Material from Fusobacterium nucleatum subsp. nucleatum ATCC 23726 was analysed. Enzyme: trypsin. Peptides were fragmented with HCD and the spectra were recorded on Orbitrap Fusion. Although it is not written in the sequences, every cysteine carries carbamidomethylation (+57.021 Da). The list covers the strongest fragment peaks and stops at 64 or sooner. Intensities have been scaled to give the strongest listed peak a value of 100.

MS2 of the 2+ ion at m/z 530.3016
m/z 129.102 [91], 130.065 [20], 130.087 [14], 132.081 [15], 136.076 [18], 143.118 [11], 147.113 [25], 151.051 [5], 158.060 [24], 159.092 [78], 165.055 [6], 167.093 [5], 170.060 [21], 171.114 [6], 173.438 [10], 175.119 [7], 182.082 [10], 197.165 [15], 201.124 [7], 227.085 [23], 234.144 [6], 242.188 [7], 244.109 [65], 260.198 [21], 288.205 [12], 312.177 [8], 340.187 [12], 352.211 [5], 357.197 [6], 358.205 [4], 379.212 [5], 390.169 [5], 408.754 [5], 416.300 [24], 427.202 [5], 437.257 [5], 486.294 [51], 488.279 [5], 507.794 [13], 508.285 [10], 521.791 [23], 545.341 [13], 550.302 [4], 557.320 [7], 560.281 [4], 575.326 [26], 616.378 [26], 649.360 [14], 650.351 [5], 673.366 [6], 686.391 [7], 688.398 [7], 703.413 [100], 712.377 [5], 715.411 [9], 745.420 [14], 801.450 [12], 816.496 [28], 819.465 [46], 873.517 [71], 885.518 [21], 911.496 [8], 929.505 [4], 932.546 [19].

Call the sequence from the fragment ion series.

Given a precursor m/z of 530.3016 and a charge of 2+, the neutral mass equals 1058.589 Da.

y ions, from the C-terminus, starting at water plus a proton (19.018):
y1 147.113: +128.095 = K
y3 416.300: +269.187 = a gap consistent with L/I + R
y4 545.341: +129.041 = E
y5 616.378: +71.037 = A
y6 703.413: +87.035 = S
y7 816.496: +113.083 = L/I
y8 873.517: +57.021 = G
Last y ion to MH+: 186.08 = W

From a start of one proton (1.007), the b ions read from the N-terminal end:
b2 244.109: +243.102 = a gap consistent with D + Q, or E + N, or G + W
b3 357.197: +113.088 = L/I

Sequence with mass gaps: WGLSAE[269.187 Da]K. Mass does not tell L from I, so L stands for either.

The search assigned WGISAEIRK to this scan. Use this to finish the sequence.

269.187 = IR (calculated 269.185)
The whole peptide comes to 1058.587 Da, against 1058.589 measured.

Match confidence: 99%
Peaks accounted for:
ion	m/z
y6	703.413
y1-H2O	129.102
Imm-W	159.092
y8	873.517
b2	244.109
y7	816.496
y5	616.378
y1	147.113
y3	416.300
prec-NH3++	521.791
y1-NH3	130.087
y4	545.341
internal GI-CO	143.118
y6-NH3	686.391
internal IS	201.124
b3	357.197
internal GI	171.114
y8++	437.257
y6++	352.211
y7++	408.754
Further peaks fit a co-eluting peptide: KIGIYPEIK, 2+, precursor 530.82. Ions: b2 242.188, y2 260.198, y4 486.294, y5 649.360, b7 801.450, y7 819.465, y8 932.546